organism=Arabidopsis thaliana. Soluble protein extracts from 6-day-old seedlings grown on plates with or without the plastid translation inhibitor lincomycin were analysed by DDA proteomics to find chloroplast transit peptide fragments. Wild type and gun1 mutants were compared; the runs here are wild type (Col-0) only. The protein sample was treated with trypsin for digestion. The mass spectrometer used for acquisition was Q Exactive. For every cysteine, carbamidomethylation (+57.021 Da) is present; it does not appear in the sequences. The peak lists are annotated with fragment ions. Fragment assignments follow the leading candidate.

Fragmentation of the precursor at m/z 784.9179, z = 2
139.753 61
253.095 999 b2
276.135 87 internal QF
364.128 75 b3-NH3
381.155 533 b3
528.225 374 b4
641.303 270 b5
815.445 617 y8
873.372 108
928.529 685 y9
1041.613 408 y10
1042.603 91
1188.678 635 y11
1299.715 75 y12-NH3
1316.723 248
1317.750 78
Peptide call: DHQFILGATNPSLR
Chance of being right: 90%
Cleavages seen: 5 of 13
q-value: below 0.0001
Measured neutral mass: 1567.821 Da